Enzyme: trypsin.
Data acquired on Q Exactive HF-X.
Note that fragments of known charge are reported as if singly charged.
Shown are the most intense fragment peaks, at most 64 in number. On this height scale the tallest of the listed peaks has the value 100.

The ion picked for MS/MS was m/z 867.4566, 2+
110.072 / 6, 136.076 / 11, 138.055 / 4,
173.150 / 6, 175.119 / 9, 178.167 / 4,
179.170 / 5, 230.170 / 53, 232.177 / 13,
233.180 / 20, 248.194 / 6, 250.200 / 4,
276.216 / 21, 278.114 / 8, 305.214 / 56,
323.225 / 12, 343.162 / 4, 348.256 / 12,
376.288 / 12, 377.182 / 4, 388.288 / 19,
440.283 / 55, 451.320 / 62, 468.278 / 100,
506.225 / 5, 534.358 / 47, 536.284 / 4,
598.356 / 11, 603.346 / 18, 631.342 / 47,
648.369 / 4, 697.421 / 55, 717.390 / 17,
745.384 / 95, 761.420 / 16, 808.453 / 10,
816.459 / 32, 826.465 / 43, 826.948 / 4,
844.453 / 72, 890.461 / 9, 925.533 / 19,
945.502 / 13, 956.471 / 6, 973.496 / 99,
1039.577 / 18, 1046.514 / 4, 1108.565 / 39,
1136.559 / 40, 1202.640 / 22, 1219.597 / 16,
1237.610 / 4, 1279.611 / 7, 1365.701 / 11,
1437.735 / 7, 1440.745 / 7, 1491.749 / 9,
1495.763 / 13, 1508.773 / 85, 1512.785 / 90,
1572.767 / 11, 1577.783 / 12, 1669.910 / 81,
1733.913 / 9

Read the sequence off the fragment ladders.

At charge 2+, a precursor m/z of 867.4566 gives a neutral mass of 1732.899 Da.

Beginning at water plus a proton (19.018), read the y ions from the C-terminus:
y1 451.320: +432.302 = K(+304.21)
y2 598.356: +147.036 = M(+15.99)
y3 761.420: +163.064 = Y
y4 890.461: +129.041 = E
From the last y ion up to MH+: 843.44 = an unassigned stretch

Starting from a proton (1.007), the b series reads from the N-terminus:
b1 468.278: +467.271 = Y with the terminal +304.21
b2 631.342: +163.064 = Y
b3 745.384: +114.042 = N
b4 844.453: +99.069 = V
b5 973.496: +129.043 = E
b6 1136.559: +163.063 = Y
Subtracting water and the last b ion from MH+: 579.34 = a gap (could be K(+304.21) + M(+15.99), in either order)

The peptide comes out as (+304.21)-YYNVEYM(+15.99)K(+304.21), calculated mass 1732.899 Da.

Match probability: 99%
Peak labels: b1 at 468.278; b5 at 973.496; b3 at 745.384; b4 at 844.453; y1 at 451.320; tag ion at 305.214; a1 at 440.283; y3-CH4SO at 697.421; y2-CH4SO at 534.358; b2 at 631.342; y4-CH4SO at 826.465; b6 at 1136.559; a6 at 1108.565; a4 at 816.459; y7-CH4SO at 1202.640; y5-CH4SO at 925.533; a2 at 603.346; y6-CH4SO at 1039.577; a3 at 717.390; b7-CH4SO at 1219.597; y3 at 761.420; a5 at 945.502; y2 at 598.356; immonium Y at 136.076; parent at 1733.913; y4 at 890.461; int(YN) at 278.114; b5-NH3 at 956.471; int(YNVE) at 506.225; int(NVE) at 343.162; int(YNV) at 377.182